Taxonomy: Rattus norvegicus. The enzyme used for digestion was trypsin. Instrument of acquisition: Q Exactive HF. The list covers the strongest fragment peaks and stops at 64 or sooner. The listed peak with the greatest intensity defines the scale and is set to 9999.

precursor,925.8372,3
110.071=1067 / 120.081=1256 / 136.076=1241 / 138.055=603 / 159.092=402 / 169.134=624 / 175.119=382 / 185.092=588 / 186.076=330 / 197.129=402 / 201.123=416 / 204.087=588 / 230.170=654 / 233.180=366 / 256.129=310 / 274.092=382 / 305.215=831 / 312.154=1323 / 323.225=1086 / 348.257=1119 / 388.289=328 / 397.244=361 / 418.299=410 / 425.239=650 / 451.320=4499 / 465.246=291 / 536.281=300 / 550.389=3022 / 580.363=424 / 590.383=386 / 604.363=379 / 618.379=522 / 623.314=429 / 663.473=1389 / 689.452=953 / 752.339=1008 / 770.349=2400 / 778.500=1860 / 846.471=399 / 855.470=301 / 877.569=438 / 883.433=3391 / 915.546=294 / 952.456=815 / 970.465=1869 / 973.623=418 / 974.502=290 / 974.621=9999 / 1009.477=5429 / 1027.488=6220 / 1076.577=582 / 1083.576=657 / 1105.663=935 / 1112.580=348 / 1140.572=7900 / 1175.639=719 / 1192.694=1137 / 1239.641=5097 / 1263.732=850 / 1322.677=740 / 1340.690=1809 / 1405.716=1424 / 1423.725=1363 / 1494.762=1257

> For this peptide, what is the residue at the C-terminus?
Lysine (K)

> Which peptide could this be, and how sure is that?
(tmtpro)-C(cam)ASM(ox)ISGLVTTAASMPVDIVK(tmtpro)
Estimated probability: 99%

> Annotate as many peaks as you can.
169.134: int(PV-CO)
197.129: int(PV)
201.123: int(IS)
305.215: cleaved tag
312.154: int(PVD)
425.239: int(PVDI)
451.320: y1
465.246: b1
536.281: b2
550.389: y2
623.314: b3
663.473: y3
752.339: b4-H2O
770.349: b4
778.500: y4
877.569: y5
883.433: b5
952.456: b6-H2O
970.465: b6
974.621: y6
1009.477: b7-H2O
1027.488: b7
1076.577: b8-CH4SO
1105.663: y7
1112.580: a8
1140.572: b8
1175.639: b9-CH4SO
1192.694: y8
1239.641: b9
1263.732: y9
1322.677: b10-H2O
1340.690: b10
1423.725: b11-H2O
1494.762: b12-H2O

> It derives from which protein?
Mitochondrial 2-oxoglutarate/malate carrier protein (Slc25a11, A6HG73), residues 224 to 244.

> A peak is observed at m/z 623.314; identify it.
The identity of the m/z 623.314 peak is b3: the first 3 residues (CAS), charge 1+.

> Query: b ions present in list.
b1, b2, b3, b4, b5, b6, b7, b8, b9 and b10.

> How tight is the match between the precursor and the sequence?
The theoretical m/z is 925.8365, which gives an error of +0.7 ppm.